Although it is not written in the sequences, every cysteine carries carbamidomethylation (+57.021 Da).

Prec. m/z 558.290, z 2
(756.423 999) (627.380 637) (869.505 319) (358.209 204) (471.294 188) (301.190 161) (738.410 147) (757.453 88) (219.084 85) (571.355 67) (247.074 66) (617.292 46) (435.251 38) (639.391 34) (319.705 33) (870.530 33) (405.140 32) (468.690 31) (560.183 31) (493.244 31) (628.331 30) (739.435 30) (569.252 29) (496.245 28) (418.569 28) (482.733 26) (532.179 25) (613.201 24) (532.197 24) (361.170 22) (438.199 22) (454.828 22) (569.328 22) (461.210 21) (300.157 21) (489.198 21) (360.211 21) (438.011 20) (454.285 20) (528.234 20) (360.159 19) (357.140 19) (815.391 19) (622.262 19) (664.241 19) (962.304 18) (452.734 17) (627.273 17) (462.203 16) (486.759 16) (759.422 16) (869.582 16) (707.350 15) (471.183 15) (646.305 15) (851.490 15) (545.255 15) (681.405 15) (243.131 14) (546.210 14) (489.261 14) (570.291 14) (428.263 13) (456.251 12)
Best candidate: DMIEGVLGPGK
Confidence in the match: very strong
Modifications: none
Elemental formula: C48H82N12O16S
Calculated mass: 1114.5692 Da
Explained intensity: 72%
Bond coverage: 6 of 10
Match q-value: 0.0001
Protein match: Flagellar M-ring protein (fliF, Q04954)
Location: 223-233
Species: Caulobacter vibrioides
Stretches of unproven order: D1-M2, G5-V6, P9-K11
Peak identities: 219.084 -> a2, 243.131 -> int. IE, 247.074 -> b2, 301.190 -> y3, 358.209 -> y4, 360.159 -> b3, 435.251 -> y9++, 471.183 -> b4-H2O, 471.294 -> y5, 489.198 -> b4, 627.273 -> b6-H2O, 627.380 -> y7, 738.410 -> y8-H2O, 756.423 -> y8, 815.391 -> b8, 851.490 -> y9-H2O, 869.505 -> y9

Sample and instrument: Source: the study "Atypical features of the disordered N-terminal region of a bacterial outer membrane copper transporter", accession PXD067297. Organism of origin: Caulobacter vibrioides NA1000. Recorded for this sample: strain: NA1000; medium: PYE. Digestion: trypsin. The instrument used was timsTOF Pro.